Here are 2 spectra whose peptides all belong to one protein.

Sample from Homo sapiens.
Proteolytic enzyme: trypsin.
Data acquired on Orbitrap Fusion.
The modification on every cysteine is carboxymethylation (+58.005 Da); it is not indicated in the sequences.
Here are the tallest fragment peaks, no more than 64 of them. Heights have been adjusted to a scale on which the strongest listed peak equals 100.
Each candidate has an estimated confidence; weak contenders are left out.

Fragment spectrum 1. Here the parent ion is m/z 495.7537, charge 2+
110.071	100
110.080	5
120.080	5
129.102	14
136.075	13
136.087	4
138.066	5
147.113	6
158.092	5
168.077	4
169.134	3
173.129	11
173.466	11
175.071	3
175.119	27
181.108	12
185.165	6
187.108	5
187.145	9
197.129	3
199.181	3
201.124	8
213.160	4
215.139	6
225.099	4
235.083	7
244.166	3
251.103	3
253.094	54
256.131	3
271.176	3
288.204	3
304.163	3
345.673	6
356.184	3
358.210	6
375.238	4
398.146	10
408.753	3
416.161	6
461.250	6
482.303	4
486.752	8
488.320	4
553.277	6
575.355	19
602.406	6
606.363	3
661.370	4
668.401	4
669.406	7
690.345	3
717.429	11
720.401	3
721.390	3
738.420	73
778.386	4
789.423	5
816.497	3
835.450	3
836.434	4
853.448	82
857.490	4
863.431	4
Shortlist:
1. HDYSLSLR (99%)
Annotation:
110.071	100	imm H
110.080	5	none
120.080	5	none
129.102	14	none
136.075	13	imm Y
136.087	4	none
138.066	5	none
147.113	6	none
158.092	5	y1-NH3
168.077	4	none
169.134	3	none
173.129	11	internal SL-CO
173.466	11	none
175.071	3	none
175.119	27	y1
181.108	12	none
185.165	6	none
187.108	5	none
187.145	9	none
197.129	3	none
199.181	3	none
201.124	8	internal SL
213.160	4	none
215.139	6	none
225.099	4	a2
235.083	7	b2-H2O
244.166	3	none
251.103	3	internal YS
253.094	54	b2
256.131	3	none
271.176	3	y2-NH3
288.204	3	y2
304.163	3	none
345.673	6	none
356.184	3	none
358.210	6	y3-NH3
375.238	4	y3
398.146	10	b3-H2O
408.753	3	none
416.161	6	b3
461.250	6	none
482.303	4	none
486.752	8	parent-H2O++
488.320	4	y4
553.277	6	none
575.355	19	y5
602.406	6	none
606.363	3	none
661.370	4	none
668.401	4	none
669.406	7	none
690.345	3	none
717.429	11	none
720.401	3	y6-H2O
721.390	3	y6-NH3
738.420	73	y6
778.386	4	none
789.423	5	none
816.497	3	none
835.450	3	y7-H2O
836.434	4	y7-NH3
853.448	82	y7
857.490	4	none
863.431	4	none

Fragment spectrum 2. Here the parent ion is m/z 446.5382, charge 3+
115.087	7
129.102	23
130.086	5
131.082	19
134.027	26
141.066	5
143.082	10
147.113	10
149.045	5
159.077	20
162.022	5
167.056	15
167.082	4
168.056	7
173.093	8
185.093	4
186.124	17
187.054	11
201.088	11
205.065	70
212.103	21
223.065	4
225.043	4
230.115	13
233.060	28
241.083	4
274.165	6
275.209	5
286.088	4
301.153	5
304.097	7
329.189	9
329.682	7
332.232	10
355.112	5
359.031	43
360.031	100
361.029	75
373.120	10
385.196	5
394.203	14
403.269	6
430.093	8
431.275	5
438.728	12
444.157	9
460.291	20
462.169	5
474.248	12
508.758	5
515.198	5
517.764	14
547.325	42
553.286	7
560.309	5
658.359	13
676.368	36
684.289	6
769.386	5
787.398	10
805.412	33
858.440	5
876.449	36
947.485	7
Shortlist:
1. CAASAAEESGAGKK (99%)
Annotation:
115.087	7	internal AA-CO
129.102	23	y1-H2O
130.086	5	y1-NH3
131.082	19	internal AS-CO
134.027	26	a1
141.066	5	internal AS-H2O
143.082	10	internal AA
147.113	10	y1
149.045	5	none
159.077	20	internal AS
162.022	5	none
167.056	15	none
167.082	4	none
168.056	7	none
173.093	8	internal AE-CO
185.093	4	none
186.124	17	internal GK
187.054	11	none
201.088	11	internal AE
205.065	70	a2
212.103	21	internal AAS-H2O
223.065	4	none
225.043	4	none
230.115	13	internal AAS
233.060	28	b2
241.083	4	none
274.165	6	y6++
275.209	5	y2
286.088	4	b3-H2O
301.153	5	internal AASA
304.097	7	b3
329.189	9	none
329.682	7	y7-H2O++
332.232	10	y3
355.112	5	none
359.031	43	none
360.031	100	none
361.029	75	none
373.120	10	b4-H2O
385.196	5	none
394.203	14	y8-H2O++
403.269	6	y4
430.093	8	none
431.275	5	none
438.728	12	y9++
444.157	9	b5-H2O
460.291	20	y5
462.169	5	b5
474.248	12	y10++
508.758	5	y11-H2O++
515.198	5	b6-H2O
517.764	14	y11++
547.325	42	y6
553.286	7	y12++
560.309	5	none
658.359	13	y7-H2O
676.368	36	y7
684.289	6	none
769.386	5	none
787.398	10	y8-H2O
805.412	33	y8
858.440	5	y9-H2O
876.449	36	y9
947.485	7	y10

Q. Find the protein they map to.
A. SH2 domain-containing adapter protein B (SHB, Q15464).

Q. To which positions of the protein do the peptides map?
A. CAASAAEESGAGKK (224-237), HDYSLSLR (442-449).

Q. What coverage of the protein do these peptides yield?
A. In residues: 22 of 509, or 4%.